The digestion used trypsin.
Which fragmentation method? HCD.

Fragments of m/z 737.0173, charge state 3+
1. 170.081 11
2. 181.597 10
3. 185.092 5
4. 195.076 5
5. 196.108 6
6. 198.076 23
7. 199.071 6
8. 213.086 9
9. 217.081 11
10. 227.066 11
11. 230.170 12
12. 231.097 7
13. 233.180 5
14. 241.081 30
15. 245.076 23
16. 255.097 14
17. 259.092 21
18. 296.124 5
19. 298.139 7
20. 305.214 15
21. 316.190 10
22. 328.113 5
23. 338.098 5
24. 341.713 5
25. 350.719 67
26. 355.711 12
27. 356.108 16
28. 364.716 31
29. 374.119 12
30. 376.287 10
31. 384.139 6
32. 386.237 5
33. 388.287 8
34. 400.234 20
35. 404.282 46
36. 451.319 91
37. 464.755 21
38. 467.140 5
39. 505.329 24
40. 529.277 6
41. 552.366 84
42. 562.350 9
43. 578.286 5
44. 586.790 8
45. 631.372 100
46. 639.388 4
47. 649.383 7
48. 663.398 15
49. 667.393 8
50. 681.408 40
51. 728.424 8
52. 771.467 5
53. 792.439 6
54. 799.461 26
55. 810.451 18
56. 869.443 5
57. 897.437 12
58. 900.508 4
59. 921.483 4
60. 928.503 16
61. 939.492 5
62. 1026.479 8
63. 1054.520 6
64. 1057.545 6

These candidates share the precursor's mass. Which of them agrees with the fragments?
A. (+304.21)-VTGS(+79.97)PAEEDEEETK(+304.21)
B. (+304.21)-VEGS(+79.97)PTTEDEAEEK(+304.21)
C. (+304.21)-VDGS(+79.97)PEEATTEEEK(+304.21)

The answer is (+304.21)-VTGS(+79.97)PAEEDEEETK(+304.21), option A.

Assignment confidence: 0.99
Annotated peaks: 451.32 = y1 | 552.37 = y2 | 681.41 = y3 | 810.45 = y4 | 939.49 = y5 | 1054.52 = y6 | 404.28 = b1 | 505.33 = b2 | 562.35 = b3 | 897.44 = b6 | 1026.48 = b7 | 663.40 = y3-H2O | 792.44 = y4-H2O | 921.48 = y5-H2O | 631.37 = b4-H3PO4 | 728.42 = b5-H3PO4 | 799.46 = b6-H3PO4 | 928.50 = b7-H3PO4 | 1057.55 = b8-H3PO4 | 376.29 = a1 | 869.44 = a6 | 213.09 = int. ET-H2O | 217.08 = int. ED-CO | 227.07 = int. ED-H2O | 231.10 = int. ET | 241.08 = int. EE-H2O | 245.08 = int. ED | 259.09 = int. EE | 298.14 = int. PAE | 356.11 = int. EED-H2O | 374.12 = int. EED | 305.21 = tag ion